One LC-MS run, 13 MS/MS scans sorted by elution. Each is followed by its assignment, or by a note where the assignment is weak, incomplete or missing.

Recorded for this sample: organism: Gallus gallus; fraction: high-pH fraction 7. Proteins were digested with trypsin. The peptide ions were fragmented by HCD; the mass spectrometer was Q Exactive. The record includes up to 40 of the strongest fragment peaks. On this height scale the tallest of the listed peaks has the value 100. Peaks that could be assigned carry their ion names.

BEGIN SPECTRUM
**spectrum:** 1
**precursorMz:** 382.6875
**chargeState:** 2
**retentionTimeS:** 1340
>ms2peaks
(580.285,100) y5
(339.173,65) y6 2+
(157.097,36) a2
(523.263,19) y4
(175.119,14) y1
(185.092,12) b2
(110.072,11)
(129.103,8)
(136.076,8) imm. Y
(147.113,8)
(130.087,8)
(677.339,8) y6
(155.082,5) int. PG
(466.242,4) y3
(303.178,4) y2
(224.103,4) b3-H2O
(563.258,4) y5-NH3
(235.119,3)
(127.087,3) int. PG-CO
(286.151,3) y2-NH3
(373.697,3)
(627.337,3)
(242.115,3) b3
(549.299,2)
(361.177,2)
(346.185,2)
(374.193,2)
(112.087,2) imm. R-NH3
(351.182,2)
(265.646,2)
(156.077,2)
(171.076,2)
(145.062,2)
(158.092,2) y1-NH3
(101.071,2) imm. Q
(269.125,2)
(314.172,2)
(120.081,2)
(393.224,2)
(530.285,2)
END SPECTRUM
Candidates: {"SPGGYQR": 0.99}
Chemical formula: C32H49N11O11 | Share of listed intensity explained: 81% | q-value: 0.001 | Species: Gallus gallus | Residues the ladder does not order: none

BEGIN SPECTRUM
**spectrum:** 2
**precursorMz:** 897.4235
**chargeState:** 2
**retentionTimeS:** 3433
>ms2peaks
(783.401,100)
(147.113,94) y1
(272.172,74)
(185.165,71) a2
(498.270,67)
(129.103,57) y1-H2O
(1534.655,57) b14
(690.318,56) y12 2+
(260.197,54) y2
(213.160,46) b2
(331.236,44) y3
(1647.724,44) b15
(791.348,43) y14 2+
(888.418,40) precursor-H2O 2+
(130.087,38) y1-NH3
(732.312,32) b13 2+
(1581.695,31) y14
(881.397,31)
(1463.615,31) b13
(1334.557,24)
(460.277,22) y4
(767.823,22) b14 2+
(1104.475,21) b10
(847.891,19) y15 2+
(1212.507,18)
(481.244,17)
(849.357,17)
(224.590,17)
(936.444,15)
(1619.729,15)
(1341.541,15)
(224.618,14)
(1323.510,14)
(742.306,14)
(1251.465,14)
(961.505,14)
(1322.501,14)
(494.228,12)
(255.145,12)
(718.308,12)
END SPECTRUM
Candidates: {"VLSDSSEDRDTEEALK": 0.99}
Chemical formula: C72H120N20O33 | Share of listed intensity explained: 61% | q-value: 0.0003 | Species: Gallus gallus | Residues the ladder does not order: S3-D4, S5-D10, T11-E12

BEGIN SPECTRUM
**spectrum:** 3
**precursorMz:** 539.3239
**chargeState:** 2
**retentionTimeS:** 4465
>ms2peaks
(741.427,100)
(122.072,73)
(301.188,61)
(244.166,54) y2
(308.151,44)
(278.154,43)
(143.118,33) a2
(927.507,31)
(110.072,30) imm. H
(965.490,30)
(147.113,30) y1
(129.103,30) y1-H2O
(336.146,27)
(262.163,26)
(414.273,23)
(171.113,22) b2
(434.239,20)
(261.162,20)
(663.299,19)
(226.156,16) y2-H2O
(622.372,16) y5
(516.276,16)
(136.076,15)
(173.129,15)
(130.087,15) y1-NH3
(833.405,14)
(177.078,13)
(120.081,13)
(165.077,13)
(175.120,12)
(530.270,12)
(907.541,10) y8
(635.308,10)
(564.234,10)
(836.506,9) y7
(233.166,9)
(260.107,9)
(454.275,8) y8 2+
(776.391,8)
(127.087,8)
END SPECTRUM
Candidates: {"GLATLHQLPK": 0.99}
Chemical formula: C49H84N14O13 | Share of listed intensity explained: 28% | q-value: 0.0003 | Species: Gallus gallus | Residues the ladder does not order: G1-L2, T4-L5, H6-L8

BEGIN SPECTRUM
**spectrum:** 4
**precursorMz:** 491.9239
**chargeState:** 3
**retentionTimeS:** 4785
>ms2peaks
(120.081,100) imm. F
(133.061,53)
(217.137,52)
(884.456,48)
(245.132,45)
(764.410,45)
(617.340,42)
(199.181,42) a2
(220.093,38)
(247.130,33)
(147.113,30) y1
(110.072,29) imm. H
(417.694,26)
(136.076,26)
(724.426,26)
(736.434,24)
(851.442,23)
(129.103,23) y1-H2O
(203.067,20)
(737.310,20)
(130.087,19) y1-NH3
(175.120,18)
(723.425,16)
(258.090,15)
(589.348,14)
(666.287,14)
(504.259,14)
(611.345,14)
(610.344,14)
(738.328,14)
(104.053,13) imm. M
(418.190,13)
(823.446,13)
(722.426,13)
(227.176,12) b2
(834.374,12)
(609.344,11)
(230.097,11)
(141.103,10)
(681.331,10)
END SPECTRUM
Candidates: {"ILNQDM[Oxidation]AFQHIK": 0.60}

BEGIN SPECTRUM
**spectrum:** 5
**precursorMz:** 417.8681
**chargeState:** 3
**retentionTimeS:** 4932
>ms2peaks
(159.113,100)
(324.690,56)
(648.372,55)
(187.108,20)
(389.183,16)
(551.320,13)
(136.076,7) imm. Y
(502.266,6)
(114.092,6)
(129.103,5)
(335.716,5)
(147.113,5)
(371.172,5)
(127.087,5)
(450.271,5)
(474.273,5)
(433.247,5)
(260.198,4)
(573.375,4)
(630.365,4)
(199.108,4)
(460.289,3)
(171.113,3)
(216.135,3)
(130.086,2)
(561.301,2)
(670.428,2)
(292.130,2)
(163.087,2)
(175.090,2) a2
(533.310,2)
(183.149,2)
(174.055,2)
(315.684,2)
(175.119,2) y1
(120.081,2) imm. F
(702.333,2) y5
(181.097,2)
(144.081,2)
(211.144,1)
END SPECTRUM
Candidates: {"AMYALNHFER": 0.60}

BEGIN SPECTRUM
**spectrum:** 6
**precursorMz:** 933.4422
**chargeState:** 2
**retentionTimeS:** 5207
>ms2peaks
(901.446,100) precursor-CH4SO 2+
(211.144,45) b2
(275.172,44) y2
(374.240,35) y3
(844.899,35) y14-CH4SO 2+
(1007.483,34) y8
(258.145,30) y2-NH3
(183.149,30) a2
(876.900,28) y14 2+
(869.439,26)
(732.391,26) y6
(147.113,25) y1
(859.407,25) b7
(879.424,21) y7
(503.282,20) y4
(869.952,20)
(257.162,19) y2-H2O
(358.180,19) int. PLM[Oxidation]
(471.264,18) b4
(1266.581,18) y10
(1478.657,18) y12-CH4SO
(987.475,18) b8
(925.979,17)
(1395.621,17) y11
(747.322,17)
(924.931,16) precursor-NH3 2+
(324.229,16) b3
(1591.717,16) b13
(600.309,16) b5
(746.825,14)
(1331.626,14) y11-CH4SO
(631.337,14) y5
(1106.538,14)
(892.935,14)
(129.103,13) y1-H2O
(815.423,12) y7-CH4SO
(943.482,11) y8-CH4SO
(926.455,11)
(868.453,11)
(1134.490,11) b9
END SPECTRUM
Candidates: {"LPLM[Oxidation]EC[Carbamidomethyl]VQM[Oxidation]TQEVQK": 0.99}
Chemical formula: C77H132N20O27S3 | Share of listed intensity explained: 84% | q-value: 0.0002 | Residues the ladder does not order: C6-V7

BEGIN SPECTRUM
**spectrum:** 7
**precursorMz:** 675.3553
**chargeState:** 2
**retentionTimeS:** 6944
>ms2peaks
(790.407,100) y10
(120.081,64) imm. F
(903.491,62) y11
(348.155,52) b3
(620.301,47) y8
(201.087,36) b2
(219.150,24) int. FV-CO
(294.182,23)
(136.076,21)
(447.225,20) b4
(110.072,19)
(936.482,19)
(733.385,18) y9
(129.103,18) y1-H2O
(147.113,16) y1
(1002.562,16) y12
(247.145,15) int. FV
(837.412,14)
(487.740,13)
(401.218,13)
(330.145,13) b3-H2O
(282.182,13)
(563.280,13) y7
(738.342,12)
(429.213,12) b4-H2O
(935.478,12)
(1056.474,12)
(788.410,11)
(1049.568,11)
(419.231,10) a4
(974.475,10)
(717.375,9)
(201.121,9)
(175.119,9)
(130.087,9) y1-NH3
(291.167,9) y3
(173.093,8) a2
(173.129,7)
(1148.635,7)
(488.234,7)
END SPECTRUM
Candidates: {"EAFVIGLGGGSASGK": 0.99}
Chemical formula: C59H96N16O20 | Share of listed intensity explained: 69% | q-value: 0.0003 | Species: Gallus gallus | Residues the ladder does not order: E1-A2, G9-A12, S13-G14

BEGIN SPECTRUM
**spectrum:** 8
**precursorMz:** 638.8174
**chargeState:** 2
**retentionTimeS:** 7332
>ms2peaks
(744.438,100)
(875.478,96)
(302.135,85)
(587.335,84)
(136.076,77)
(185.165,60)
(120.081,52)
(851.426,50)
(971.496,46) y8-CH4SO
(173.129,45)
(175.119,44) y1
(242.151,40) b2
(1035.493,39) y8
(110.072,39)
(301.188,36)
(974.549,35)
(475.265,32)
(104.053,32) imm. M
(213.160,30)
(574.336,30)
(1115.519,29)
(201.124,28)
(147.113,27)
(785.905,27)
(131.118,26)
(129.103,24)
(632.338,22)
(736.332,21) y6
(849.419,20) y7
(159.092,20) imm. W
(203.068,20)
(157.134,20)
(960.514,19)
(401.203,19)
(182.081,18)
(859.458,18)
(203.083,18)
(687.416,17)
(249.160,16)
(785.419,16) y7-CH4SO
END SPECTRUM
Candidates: {"LQWLM[Oxidation]DEGLR": 0.90}
Chemical formula: C56H89N15O17S | Share of listed intensity explained: 19% | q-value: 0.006 | Species: Gallus gallus | Residues the ladder does not order: L1-Q2, M5-L9

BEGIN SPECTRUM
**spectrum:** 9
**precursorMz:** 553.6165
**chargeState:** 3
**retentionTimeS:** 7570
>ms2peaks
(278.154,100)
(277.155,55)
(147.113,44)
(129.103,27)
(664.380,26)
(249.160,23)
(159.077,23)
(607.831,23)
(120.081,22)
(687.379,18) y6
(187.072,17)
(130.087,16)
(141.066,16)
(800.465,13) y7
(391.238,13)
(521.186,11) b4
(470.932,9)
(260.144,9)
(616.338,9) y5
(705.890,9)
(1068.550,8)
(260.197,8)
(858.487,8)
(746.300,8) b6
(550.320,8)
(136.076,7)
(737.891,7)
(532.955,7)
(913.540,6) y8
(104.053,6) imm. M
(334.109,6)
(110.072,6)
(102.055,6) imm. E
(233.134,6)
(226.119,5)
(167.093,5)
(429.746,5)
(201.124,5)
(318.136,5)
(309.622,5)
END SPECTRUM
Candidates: {"MM[Oxidation]QNPQILAALQER": 0.45, "M[Oxidation]MQNPQILAALQER": 0.45}

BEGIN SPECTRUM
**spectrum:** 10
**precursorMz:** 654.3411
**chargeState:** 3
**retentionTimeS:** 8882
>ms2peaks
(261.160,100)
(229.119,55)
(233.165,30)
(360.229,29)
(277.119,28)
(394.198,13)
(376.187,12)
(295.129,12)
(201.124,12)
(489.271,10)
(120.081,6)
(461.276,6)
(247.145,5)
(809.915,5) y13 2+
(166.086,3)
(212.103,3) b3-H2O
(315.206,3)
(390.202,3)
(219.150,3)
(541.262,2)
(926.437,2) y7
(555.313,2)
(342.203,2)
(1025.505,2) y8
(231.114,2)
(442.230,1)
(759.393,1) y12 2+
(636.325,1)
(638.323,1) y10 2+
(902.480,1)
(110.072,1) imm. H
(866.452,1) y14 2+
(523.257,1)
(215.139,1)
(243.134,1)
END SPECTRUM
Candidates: {"ASAITLEHLVHELNEER": 0.90}
Chemical formula: C84H137N25O29 | Share of listed intensity explained: 5% | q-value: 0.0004 | Species: Gallus gallus | Residues the ladder does not order: A1-A3, L6-E7, H8-L9, H11-R17

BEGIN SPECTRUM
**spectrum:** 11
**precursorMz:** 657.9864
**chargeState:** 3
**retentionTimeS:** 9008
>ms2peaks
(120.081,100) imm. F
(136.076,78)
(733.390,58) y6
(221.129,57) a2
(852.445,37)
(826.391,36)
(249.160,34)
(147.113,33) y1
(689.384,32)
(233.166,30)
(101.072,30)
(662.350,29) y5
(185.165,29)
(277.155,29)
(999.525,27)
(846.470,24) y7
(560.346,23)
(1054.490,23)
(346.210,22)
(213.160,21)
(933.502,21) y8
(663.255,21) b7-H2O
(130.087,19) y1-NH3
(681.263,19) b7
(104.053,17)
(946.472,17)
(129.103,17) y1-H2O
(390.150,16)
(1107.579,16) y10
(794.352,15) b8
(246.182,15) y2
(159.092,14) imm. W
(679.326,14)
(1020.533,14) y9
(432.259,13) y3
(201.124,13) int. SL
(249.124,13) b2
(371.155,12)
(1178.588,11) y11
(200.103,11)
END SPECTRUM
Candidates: {"TFGC[Carbamidomethyl]GSAIASSSLATEWVK": 0.99}
Chemical formula: C86H134N22O29S | Share of listed intensity explained: 49% | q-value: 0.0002 | Residues the ladder does not order: T1-F2, G3-A7, T15-E16

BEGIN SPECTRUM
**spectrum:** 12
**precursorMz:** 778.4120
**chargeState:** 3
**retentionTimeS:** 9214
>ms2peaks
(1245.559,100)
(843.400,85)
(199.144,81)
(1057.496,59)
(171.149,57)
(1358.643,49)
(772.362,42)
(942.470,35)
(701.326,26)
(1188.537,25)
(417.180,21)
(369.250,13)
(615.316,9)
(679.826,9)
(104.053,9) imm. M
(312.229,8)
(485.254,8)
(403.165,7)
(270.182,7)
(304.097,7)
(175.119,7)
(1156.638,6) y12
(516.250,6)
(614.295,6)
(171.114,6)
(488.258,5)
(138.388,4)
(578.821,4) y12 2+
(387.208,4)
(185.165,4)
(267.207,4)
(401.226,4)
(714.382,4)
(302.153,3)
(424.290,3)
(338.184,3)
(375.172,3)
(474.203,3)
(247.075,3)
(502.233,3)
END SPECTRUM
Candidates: {"TMYIAGQIGIEPSNGQLVSGGIK": 0.60}
Further peaks fit a co-eluting peptide: VVIGMDVAASEFYR, charge 2, m/z 778.89; its peaks: y1 175.119, b2 199.144, b3 312.229, y2 338.184, b4 369.250, y3 485.254, y4 614.295, b6 615.316, y5 701.326, b7 714.382, y6 772.362, y7 843.400, y8 942.470, y9 1057.496, y10 1188.537, y11 1245.559, y12 1358.643

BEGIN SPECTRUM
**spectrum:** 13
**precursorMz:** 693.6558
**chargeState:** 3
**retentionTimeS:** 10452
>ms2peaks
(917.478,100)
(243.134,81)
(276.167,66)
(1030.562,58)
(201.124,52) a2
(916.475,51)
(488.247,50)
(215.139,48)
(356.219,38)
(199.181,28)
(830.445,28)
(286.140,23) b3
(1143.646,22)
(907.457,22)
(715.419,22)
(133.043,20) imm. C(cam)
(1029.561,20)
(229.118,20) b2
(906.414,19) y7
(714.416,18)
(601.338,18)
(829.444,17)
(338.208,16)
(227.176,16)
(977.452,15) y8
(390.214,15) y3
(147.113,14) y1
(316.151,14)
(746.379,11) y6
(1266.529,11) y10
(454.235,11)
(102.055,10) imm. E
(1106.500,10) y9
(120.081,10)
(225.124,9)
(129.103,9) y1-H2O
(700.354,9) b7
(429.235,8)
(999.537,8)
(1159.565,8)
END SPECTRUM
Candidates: {"DLGVTDVLC[Carbamidomethyl]EAC[Carbamidomethyl]DQLGWK": 0.99}
Chemical formula: C88H139N23O31S2 | Share of listed intensity explained: 23% | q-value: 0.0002 | Species: Gallus gallus | Residues the ladder does not order: D1-L2, V4-V7, D13-L15, G16-W17
Further peaks fit a co-eluting peptide: ELLLSDLLPDTR, charge 2, m/z 692.89; its peaks: b2 243.134, y2 276.167, b3 356.219, y4 488.247, y6 714.416, y7 829.444, y8 916.475, y9 1029.561